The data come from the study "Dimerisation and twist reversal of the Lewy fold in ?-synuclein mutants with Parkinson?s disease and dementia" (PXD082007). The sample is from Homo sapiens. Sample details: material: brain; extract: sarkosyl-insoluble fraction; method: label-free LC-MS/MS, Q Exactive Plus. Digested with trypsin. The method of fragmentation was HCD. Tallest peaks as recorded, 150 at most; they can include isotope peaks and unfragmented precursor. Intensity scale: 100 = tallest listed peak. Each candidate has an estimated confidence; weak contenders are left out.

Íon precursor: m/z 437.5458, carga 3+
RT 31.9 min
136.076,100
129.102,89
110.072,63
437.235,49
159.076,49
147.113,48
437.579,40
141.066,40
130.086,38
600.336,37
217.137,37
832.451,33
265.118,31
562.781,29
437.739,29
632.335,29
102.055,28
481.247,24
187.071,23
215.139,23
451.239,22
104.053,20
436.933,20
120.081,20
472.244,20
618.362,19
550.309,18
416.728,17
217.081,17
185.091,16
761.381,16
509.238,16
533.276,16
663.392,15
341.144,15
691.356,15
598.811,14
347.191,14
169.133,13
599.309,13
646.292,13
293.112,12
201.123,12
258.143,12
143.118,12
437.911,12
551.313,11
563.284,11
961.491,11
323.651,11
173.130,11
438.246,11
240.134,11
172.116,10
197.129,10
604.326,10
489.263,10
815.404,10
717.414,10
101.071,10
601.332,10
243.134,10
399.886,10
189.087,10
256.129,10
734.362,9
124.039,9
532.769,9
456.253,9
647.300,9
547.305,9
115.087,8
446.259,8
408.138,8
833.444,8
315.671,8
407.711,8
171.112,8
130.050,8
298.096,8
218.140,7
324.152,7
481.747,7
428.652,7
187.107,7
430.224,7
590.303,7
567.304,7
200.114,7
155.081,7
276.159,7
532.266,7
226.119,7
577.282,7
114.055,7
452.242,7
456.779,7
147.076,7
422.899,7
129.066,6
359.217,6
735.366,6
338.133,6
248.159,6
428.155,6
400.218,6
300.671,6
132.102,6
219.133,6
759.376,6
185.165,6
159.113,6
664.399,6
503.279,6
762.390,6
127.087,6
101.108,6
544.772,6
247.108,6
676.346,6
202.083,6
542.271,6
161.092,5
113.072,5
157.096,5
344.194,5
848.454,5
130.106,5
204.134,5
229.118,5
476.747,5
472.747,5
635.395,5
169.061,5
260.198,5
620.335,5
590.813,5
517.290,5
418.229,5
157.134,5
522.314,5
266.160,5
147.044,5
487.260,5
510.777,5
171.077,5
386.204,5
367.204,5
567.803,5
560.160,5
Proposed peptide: GEYEDVSRVEK (0.99)
Formula: C55H87N15O22 | Share of listed intensity explained: 35% | Bond coverage: 8 of 10 | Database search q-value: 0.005 | From protein: Tubulin-folding cofactor B (TBCB, Q99426) | Specificity: one end was not made by the enzyme
Matched peaks: 101.108 is immonium K | 102.055 is immonium E | 129.102 is y1-H2O | 130.086 is y1-NH3 | 130.106 is y1-H2O isotope | 136.076 is immonium Y | 147.113 is y1 | 159.076 is a2 | 169.061 is b2-H2O | 187.071 is b2 | 258.143 is y2-H2O | 266.160 is y4++ | 276.159 is y2 | 300.671 is y5-H2O++ | 359.217 is y6++ | 408.138 is int. YED | 416.728 is y7++ | 472.244 is y8-H2O++ | 472.747 is y8-H2O++ isotope | 481.247 is y8++ | 481.747 is y8++ isotope | 509.238 is b9-H2O++ | 562.781 is y9++ | 563.284 is y9++ isotope | 600.336 is y5-H2O | 601.332 is y5-NH3 | 618.362 is y5 | 717.414 is y6 | 832.451 is y7 | 961.491 is y8